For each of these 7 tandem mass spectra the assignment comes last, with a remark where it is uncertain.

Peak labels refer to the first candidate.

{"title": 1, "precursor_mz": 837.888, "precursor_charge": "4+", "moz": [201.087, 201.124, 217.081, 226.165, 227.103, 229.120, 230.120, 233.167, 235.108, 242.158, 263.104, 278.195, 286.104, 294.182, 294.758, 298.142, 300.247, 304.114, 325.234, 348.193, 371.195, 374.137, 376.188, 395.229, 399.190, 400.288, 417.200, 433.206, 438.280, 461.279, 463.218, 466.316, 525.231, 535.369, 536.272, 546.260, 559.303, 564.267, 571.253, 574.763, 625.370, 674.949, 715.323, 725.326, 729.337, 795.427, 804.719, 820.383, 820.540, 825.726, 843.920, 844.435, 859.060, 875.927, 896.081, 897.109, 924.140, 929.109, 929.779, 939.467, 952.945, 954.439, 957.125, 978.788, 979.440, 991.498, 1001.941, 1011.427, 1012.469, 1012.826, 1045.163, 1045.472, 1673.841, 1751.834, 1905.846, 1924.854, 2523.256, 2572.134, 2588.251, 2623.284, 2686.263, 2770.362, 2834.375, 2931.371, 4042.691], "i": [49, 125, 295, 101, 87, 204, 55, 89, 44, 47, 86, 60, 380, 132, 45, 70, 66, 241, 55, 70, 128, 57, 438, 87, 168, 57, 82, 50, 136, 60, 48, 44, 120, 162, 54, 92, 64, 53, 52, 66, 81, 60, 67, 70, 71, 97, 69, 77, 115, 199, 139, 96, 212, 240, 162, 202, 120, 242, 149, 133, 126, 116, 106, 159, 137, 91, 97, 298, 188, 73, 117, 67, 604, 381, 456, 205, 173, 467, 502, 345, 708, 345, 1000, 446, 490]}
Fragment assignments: b2+ = 217.081, b3-H2O+ = 286.104, y2+ = 294.182, b3+ = 304.114, int(SLF) = 348.193, int(EPM[Oxidation]) = 374.137, y3+ = 395.229, b4-H2O+ = 399.190, b4+ = 417.200, int(DSLF) = 463.218, a5+ = 536.272, b5-H2O+ = 546.260, b5+ = 564.267, y7+ = 795.427, y15-CH4SO++ = 843.920, y15++ = 875.927, y23+++ = 896.081, y24+++ = 929.109, y17-H3PO4++ = 952.945, y17++ = 1001.941, y23-H3PO4+ = 2588.251, y25-H3PO4+ = 2834.375
Sequence: TDSLFVLPSRDDAT[Phospho]PVRDEPM[Oxidation]DAESITFK
Certainty: 85%
Runners-up: other 15%
Modifications: phosphorylation on T14 and oxidation on M21; Formula: C141H223N36O54PS; Taxon: Homo sapiens; Residues whose order the peaks leave open: T1-D2, L7-D12, A13-T14, P15-D22, A23-I26, F28-K29

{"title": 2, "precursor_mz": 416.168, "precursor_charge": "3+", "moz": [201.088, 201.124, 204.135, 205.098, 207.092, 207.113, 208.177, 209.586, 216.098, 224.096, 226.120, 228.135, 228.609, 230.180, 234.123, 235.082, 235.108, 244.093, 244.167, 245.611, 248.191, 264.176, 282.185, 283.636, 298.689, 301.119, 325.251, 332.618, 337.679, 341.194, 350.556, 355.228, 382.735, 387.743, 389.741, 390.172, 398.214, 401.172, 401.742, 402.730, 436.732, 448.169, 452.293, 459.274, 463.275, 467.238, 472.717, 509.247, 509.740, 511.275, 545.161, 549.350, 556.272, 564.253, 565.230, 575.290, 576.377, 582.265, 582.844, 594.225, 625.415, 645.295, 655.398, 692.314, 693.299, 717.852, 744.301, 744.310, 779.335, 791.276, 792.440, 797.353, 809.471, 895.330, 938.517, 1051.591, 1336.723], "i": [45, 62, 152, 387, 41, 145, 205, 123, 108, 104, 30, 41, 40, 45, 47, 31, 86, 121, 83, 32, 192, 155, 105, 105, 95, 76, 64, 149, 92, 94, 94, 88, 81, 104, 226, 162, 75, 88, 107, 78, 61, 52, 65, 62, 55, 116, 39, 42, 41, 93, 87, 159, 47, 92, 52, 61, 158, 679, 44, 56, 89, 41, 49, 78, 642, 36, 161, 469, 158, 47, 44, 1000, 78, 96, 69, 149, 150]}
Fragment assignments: y2+ = 204.135, b2+ = 205.098, y5-H3PO4++ = 234.123, y3+ = 341.194, y4+ = 398.214, y8++ = 448.169, y5-H3PO4+ = 467.238, y9-H3PO4++ = 472.717, y6-H3PO4+ = 582.265, y7-NH3+ = 791.276, y8-H3PO4+ = 797.353, y8+ = 895.330
Sequence: FGFSQDS[Phospho]GHGK
Certainty: 99%
Runners-up: none found
Modifications: phosphorylation on S7; Formula: C51H72N15O20P; Taxon: Homo sapiens; Residues whose order the peaks leave open: F1-G2, S4-S7, G10-K11

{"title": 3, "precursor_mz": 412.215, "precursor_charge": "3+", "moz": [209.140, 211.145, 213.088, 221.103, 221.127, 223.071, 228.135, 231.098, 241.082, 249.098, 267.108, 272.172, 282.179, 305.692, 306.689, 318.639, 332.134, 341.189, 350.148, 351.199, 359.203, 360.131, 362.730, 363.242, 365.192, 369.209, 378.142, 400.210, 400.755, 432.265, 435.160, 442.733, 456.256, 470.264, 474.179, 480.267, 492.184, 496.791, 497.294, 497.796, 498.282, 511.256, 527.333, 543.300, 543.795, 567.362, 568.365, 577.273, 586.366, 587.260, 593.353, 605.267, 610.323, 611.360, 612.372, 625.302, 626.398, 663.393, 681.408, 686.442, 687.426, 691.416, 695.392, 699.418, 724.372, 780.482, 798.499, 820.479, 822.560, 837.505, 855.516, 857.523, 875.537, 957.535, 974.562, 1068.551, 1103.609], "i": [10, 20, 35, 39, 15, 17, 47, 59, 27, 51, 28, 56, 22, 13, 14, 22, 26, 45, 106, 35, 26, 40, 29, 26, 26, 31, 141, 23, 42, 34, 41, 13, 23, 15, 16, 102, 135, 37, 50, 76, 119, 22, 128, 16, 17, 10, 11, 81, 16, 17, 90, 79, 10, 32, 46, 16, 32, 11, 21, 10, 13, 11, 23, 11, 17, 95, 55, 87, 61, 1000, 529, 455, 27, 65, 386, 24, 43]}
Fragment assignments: none made
Sequence: unknown

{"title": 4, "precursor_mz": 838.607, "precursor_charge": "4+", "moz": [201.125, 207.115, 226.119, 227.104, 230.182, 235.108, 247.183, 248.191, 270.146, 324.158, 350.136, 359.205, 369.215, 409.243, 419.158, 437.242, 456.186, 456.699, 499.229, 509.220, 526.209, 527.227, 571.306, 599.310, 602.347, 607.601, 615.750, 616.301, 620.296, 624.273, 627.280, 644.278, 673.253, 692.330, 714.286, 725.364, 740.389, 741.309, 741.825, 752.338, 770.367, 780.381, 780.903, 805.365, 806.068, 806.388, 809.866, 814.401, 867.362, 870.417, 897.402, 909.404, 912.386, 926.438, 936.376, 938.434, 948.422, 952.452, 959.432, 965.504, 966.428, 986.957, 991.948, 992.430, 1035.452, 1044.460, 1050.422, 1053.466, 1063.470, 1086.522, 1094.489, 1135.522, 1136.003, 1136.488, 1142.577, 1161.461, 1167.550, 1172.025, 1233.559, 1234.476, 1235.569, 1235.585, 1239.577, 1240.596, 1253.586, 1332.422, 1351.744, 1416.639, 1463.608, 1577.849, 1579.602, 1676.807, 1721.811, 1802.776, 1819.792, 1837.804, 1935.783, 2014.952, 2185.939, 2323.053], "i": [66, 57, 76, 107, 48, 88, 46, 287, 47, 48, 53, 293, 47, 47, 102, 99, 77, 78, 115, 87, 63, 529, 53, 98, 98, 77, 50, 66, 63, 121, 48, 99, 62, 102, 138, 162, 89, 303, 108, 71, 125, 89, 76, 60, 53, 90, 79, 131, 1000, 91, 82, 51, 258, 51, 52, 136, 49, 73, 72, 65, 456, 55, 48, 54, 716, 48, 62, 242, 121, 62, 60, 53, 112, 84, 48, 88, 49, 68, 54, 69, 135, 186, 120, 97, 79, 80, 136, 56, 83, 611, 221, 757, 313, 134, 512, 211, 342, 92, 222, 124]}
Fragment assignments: y3+ = 359.205, b5+ = 456.186, y8++ = 456.699, a6+ = 499.229, b6-H2O+ = 509.220, y4+ = 526.209, b6+ = 527.227, int(PQHHV) = 599.310, y6-H3PO4+ = 616.301, b7+ = 624.273, y6+ = 714.286, b8+ = 752.338, y8-H3PO4+ = 814.401, b9+ = 867.362, y8+ = 912.386, a10+ = 938.434, b10-H2O+ = 948.422, b10+ = 966.428, b11-H2O+ = 1035.452, y19-H3PO4++ = 1044.460, b11+ = 1053.466, b13-H2O+ = 1235.569, b13+ = 1253.586, b14+ = 1416.639, y17-H3PO4+ = 1837.804, y17+ = 1935.783, b19+ = 2014.952
Sequence: SGSSHAPQDVSLSYPQHHVGNSS[Phospho]PTSTS[Phospho]PSR
Certainty: 70%
Runners-up: SGSSHAPQDVSLSYPQHHVGNS[Phospho]SPTSTS[Phospho]PSR 20%
Taxon: Homo sapiens

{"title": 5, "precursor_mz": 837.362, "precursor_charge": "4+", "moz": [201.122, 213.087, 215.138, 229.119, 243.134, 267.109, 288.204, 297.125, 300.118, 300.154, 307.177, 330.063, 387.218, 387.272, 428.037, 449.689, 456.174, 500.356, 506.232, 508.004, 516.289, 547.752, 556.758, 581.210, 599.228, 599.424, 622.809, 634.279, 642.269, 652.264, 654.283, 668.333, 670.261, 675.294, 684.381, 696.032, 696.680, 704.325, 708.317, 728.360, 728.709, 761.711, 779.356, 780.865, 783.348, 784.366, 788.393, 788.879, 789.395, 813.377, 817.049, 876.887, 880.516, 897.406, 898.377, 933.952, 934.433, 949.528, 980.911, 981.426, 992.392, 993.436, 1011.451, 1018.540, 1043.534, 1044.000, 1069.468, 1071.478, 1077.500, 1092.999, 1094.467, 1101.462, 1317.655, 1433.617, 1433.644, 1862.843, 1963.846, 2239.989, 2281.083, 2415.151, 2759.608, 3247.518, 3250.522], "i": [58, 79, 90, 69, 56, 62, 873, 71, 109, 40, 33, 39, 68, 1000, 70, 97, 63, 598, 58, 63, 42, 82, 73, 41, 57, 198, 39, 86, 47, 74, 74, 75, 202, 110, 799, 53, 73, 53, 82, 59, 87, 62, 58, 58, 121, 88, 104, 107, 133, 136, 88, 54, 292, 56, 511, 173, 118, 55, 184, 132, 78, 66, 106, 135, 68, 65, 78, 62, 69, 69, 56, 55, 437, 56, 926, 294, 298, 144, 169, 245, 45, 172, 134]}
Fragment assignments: b2+ = 267.109, b5++ = 300.118, b8++ = 449.689, b9++ = 506.232, b10-H2O++ = 547.752, b10++ = 556.758, b5-H2O+ = 581.210, b5+ = 599.228, a6+ = 642.269, b6+ = 670.261, b7+ = 783.348, b8+ = 898.377, b9-H2O+ = 993.436, b9+ = 1011.451
Sequence: EHSNMAIDLTSSTPNGQHAS[Phospho]PSHMTSTNSVK
Certainty: 15%
Runners-up: EHSNMAIDLTSST[Phospho]PNGQHASPSHMTSTNSVK 15%; EHSNMAIDLTSS[Phospho]TPNGQHASPSHMTSTNSVK 10%; EHSNMAIDLTS[Phospho]STPNGQHASPSHMTSTNSVK 5%; other 55%

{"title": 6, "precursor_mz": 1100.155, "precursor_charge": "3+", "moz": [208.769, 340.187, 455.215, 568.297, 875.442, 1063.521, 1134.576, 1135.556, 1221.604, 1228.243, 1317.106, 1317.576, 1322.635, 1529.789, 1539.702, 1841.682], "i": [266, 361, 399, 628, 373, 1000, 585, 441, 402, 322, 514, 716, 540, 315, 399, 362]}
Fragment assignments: b3+ = 340.187, int(PELD) = 455.215, b5+ = 568.297, y7+ = 875.442, y9+ = 1063.521, y10+ = 1134.576, y11+ = 1221.604, y24-H3PO4++ = 1317.106, y23++ = 1317.576, y12+ = 1322.635
Sequence: LPELDPRGS[Phospho]DEENLDSETSASTESLLEER
Certainty: 65%
Runners-up: LPELDPRGSDEENLDS[Phospho]ETSASTESLLEER 20%
Taxon: Homo sapiens

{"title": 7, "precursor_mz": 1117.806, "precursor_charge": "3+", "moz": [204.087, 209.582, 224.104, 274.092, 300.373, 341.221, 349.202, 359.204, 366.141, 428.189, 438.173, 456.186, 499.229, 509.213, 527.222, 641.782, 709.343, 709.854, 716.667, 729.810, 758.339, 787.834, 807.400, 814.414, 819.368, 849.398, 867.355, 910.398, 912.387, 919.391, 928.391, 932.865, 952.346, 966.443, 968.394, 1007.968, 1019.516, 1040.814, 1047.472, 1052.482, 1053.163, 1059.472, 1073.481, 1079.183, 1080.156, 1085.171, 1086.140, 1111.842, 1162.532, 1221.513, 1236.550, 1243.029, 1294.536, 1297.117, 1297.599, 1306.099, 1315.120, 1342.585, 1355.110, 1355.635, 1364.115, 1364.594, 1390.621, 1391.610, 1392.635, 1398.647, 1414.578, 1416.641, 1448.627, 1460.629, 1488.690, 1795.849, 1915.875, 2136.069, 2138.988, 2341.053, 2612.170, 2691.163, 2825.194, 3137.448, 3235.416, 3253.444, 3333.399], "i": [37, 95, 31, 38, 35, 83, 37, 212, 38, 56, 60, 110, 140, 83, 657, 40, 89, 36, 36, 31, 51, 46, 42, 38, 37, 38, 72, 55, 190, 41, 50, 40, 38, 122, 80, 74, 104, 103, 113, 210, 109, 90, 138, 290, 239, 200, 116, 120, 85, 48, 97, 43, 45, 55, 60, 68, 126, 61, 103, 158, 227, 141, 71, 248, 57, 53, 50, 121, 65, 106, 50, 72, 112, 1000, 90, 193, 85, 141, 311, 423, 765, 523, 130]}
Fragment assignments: y3+ = 359.204, a5+ = 428.189, b5-H2O+ = 438.173, b5+ = 456.186, a6+ = 499.229, b6-H2O+ = 509.213, b6+ = 527.222, y8-H3PO4+ = 814.414, b9+ = 867.355, y8+ = 912.387, y17-H3PO4++ = 919.391, b10+ = 966.443, y17++ = 968.394, b19++ = 1007.968, b13-NH3+ = 1236.550, y22++ = 1243.029, y25-H3PO4++ = 1364.115, y24++ = 1364.594, b14-H2O+ = 1398.647, b14+ = 1416.641, y26++ = 1448.627, b18+ = 1915.875, y25+ = 2825.194
Sequence: SGSSHAPQDVSLSYPQHHVGNSS[Phospho]PTSTS[Phospho]PSR
Certainty: 50%
Runners-up: SGSSHAPQDVSLSYPQHHVGNS[Phospho]SPTSTS[Phospho]PSR 10%; SGSSHAPQDVSLSYPQHHVGNSS[Phospho]PTS[Phospho]TSPSR 10%; SGSSHAPQDVSLSYPQHHVGNSS[Phospho]PTST[Phospho]SPSR 5%; other 25%

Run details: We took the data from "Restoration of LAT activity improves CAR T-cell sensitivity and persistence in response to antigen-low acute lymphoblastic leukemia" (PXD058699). The material is from Homo sapiens. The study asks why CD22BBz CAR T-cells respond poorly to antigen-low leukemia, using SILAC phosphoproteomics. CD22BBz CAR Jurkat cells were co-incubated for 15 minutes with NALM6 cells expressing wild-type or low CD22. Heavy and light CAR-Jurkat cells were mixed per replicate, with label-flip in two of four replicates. The digestion used trypsin. The peptides were measured on Q Exactive HF-X. Peaks come from MaxQuant's processed lists, in which most multiply charged fragments are given as 1+.